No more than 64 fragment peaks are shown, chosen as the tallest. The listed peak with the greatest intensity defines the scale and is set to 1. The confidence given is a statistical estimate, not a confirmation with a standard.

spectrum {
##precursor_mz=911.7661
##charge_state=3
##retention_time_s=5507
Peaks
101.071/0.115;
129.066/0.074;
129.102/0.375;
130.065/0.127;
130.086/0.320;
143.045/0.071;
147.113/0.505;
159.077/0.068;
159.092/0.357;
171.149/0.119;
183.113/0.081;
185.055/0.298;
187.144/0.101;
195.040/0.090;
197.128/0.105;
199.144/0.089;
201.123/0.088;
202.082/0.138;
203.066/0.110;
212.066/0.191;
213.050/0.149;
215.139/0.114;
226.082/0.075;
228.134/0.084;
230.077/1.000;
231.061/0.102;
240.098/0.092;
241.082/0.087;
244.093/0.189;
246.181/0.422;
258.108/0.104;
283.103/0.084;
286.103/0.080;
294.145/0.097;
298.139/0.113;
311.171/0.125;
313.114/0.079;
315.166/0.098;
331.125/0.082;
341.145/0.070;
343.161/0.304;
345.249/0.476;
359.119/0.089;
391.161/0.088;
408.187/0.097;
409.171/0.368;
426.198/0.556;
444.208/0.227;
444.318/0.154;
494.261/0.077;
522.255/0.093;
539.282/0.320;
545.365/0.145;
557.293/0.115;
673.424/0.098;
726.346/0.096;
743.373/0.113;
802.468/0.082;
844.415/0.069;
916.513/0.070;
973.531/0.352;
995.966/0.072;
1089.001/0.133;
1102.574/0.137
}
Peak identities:
147.113 → y1 +K
246.181 → y2 +V
345.249 → y3 +V
444.318 → y4 +V
545.365 → y5 +T
673.424 → y6 +Q
802.468 → y7 +E
916.513 → y8 +N
973.531 → y9 +G
1102.574 → y10 +E
995.966 → y19^2
1089.001 → y20^2 +W
230.077 → b2 +DN
343.161 → b3 +L
444.208 → b4 +T
557.293 → b5 +L
743.373 → b6 +W
844.415 → b7 +T
129.102 → y1-H2O
130.086 → y1-NH3
212.066 → b2-H2O
213.050 → b2-NH3
426.198 → b4-H2O
539.282 → b5-H2O
726.346 → b6-NH3
202.082 → a2
315.166 → a3
129.066 → internal-AG
171.149 → internal-VV-CO
183.113 → internal-TV-H2O
185.055 → internal-SD-H2O
187.144 → internal-LT-CO
197.128 → internal-LT-H2O
199.144 → internal-VV
201.123 → internal-TV
203.066 → internal-SD
215.139 → internal-LT
228.134 → internal-NL
231.061 → internal-DD
240.098 → internal-QE-H2O
244.093 → internal-DQ
258.108 → internal-QE
331.125 → internal-SDAG
359.119 → internal-DDQ
101.071 → imm(Q)
159.092 → imm(W)
Best match: DNLTLWTSDAGVDDQEGNEQTVVVK
Conf.: 0.99
Matched intensity: 83%
Precursor neutral mass: 2732.276 Da
Order not shown by the fragments: D1-N2, S8-Q15

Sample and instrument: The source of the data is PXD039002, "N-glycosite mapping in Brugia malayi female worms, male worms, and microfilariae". Species sampled: Brugia malayi. Recorded for this sample: material: microfilariae; time: microfilariae; treatment: PNGase F deglycosylation in 18O water; extract: total tryptic peptides (no enrichment). The proteins underwent trypsin digestion. Instrument and fragmentation method: Q Exactive, HCD.